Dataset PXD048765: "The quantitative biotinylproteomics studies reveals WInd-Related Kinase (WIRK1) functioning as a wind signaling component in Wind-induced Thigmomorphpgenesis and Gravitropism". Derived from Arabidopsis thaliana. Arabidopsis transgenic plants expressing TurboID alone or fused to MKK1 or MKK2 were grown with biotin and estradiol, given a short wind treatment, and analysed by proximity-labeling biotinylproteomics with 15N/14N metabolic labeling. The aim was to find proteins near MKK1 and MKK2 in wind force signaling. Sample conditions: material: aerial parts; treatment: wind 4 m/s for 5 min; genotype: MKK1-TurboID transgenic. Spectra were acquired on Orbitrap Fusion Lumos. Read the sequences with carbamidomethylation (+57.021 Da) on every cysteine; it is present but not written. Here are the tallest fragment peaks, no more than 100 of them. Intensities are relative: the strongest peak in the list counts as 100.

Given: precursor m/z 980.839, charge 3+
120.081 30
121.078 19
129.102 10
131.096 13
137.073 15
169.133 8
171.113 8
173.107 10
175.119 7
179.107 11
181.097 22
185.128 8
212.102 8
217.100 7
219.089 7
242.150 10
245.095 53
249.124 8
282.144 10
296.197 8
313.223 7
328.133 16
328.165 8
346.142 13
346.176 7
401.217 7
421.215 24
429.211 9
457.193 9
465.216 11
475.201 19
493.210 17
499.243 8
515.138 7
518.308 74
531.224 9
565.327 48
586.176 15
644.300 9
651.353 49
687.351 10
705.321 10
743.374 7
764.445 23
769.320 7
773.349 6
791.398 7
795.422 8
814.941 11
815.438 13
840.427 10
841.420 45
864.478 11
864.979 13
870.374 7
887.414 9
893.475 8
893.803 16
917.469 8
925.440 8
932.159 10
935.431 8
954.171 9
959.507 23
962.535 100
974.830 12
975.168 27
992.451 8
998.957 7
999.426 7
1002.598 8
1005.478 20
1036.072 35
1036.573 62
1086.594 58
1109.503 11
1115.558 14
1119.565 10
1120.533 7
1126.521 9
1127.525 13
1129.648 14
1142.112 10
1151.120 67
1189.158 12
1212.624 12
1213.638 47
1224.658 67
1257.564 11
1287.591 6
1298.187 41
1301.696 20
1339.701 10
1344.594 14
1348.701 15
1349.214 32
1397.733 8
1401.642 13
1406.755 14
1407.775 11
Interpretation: M[+15.9949]PTFFETFPVVLVDGDGIVRADVPFR
P(correct): 0.99
Mods: oxidation on M1
Formula: C137H206N32O38S
Backbone bonds with an ion: 13 of 25
Residues the ladder does not order: M1-P2, P9-V10, L12-D14, G15-D16, G17-D22, V23-F25
Fragment assignments: y(1)+ 175.12 | y(4)+ 518.31 | y(10)+ 1129.65 | y(10)++ 565.33 | y(12)+ 1301.70 | y(12)++ 651.35 | y(15)++ 814.94 | y(16)++ 864.48 | y(18)++ 962.54 | y(19)++ 1036.07 | y(20)++ 1086.59 | y(21)++ 1151.12 | y(22)++ 1224.66 | y(23)++ 1298.19 | y(24)++ 1348.70 | b(2)+ 245.10 | b(3)+ 346.14 | b(4)+ 493.21 | b(6)+ 769.32 | b(7)+ 870.37 | y(6)-NH3+ 687.35 | y(21)-H2O++ 1142.11 | y(24)-H2O++ 1339.70 | b(2)-CH4SO+ 181.10 | b(3)-CH4SO+ 282.14 | b(3)-H2O+ 328.13 | b(4)-CH4SO+ 429.21 | b(4)-H2O+ 475.20 | b(6)-CH4SO+ 705.32 | b(8)-H2O+ 999.43 | a(2)+ 217.10 | a(4)+ 465.22 | precursor-CH4SO+++ 959.51 | precursor-H2O+++ 974.83 | precursor-NH3+++ 975.17 | int. GI 171.11 | int. TF 249.12 | int. PVV 296.20 | int. PTF-H2O 328.17 | int. PTF 346.18 | Imm-F 120.08 | y(15)++ M+1 815.44 | y(16)++ M+1 864.98 | y(19)++ M+1 1036.57 | y(24)++ M+1 1349.21